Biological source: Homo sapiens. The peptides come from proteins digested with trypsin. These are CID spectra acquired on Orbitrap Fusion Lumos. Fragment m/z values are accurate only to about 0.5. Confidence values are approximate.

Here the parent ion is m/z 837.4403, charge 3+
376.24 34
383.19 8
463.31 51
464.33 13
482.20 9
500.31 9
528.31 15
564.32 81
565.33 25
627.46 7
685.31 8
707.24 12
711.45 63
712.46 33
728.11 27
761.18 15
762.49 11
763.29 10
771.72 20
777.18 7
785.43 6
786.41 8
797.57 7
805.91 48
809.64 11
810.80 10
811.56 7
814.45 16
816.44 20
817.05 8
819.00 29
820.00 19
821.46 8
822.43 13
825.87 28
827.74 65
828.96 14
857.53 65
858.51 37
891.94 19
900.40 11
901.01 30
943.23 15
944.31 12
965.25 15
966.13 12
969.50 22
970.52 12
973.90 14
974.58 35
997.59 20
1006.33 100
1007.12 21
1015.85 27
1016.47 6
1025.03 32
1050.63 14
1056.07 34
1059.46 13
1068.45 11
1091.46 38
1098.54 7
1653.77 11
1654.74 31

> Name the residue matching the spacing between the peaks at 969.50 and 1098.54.
The difference is 129.04, which corresponds to glutamate (E), residue mass 129.04.

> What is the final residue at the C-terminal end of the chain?
Lysine, i.e. K.

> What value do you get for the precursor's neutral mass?
The expression (m/z − 1.00728) × 3 evaluates to 2509.299 Da.

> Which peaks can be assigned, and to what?
376.24: y_1+ | 383.19: b_4-H2O+ | 463.31: y_2+ | 464.33: y_2+ M+1 | 482.20: b_5-H2O+ | 500.31: b_5+ | 528.31: b_8++ | 564.32: y_3+ | 565.33: y_3+ M+1 | 707.24: b_11++ | 711.45: y_4+ | 712.46: y_4+ M+1 | 728.11: y_15+++ or y_10++ | 762.49: b_12-H2O++ | 771.72: b_12++ | 822.43: y_5-H2O+ | 827.74: y_12++ | 857.53: b_6+ | 858.51: b_6+ M+1 | 900.40: b_14++ | 969.50: y_6+ | 970.52: y_6+ M+1 | 973.90: b_15++ | 1006.33: y_13++ | 1059.46: b_17-NH3++ or b_17-H2O++ | 1068.45: b_17++ | 1091.46: y_15++ | 1098.54: y_7+ | 1653.77: y_12+

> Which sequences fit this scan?
ETVAVK(tmt)PTENNEEEFTSK(tmt)
P(correct): 0.99

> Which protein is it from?
Eukaryotic translation initiation factor 5B (EIF5B, O60841), residues 77 to 94.

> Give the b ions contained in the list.
b5, b6, b8, b11, b12, b14, b15 and b17.

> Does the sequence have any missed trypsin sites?
It has none.